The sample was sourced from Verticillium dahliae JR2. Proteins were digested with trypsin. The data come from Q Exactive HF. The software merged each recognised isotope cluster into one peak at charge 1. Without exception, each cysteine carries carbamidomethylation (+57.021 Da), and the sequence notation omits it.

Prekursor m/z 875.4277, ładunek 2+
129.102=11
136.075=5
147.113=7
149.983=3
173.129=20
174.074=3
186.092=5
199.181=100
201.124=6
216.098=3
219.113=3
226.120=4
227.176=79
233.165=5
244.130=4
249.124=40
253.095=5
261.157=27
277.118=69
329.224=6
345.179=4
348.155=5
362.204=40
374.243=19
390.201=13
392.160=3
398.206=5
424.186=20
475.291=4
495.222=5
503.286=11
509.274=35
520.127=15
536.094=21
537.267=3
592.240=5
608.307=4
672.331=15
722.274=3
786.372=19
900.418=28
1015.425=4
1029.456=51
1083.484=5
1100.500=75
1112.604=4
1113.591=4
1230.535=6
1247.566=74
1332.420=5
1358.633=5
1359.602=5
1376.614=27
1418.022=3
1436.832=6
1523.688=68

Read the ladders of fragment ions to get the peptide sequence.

The precursor has m/z 875.4277 and charge 2+, which gives a neutral mass of 1748.841 Da.

Reading the y ions from the C-terminus, with water plus a proton (19.018) as the start:
y1 147.113: +128.095 = K
y2 261.157: +114.044 = N
y3 362.204: +101.047 = T
y4 509.274: +147.070 = F
y5 672.331: +163.057 = Y
y6 786.372: +114.041 = N
y7 900.418: +114.046 = N
y8 1029.456: +129.038 = E
y9 1100.500: +71.044 = A
y10 1247.566: +147.066 = F
y11 1376.614: +129.048 = E
y12 1523.688: +147.074 = F
Remaining mass between the last y ion and MH+: 226.16 = perhaps L/I + L/I

b ladder, starting at 1.007 for a proton, read from the N-terminus:
b2 227.176: +226.169 = perhaps L/I + L/I
b3 374.243: +147.067 = F
b4 503.286: +129.043 = E

So far the sequence reads {226.169}FEFAENNYFTNK, with masses in place of the unread parts.

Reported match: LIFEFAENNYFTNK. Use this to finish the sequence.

226.169: LI, 226.168 by calculation
Peptide mass: 1748.841 Da (calculated).

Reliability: confident
Labelled peaks: [(129.102, "y1-H2O"), (136.075, "Imm-Y"), (147.113, "y1"), (199.181, "a2"), (216.098, "internal TN"), (219.113, "internal FA"), (227.176, "b2"), (244.130, "y2-NH3"), (249.124, "internal FT"), (261.157, "y2"), (277.118, "internal FE"), (345.179, "y3-NH3"), (348.155, "internal EFA"), (362.204, "y3"), (374.243, "b3"), (390.201, "internal IFE"), (424.186, "internal FEF"), (475.291, "a4"), (495.222, "internal FEFA"), (503.286, "b4"), (509.274, "y4"), (537.267, "internal IFEF"), (672.331, "y5"), (786.372, "y6"), (900.418, "y7"), (1029.456, "y8"), (1083.484, "y9-NH3"), (1100.500, "y9"), (1230.535, "y10-NH3"), (1247.566, "y10"), (1359.602, "y11-NH3"), (1376.614, "y11"), (1523.688, "y12")]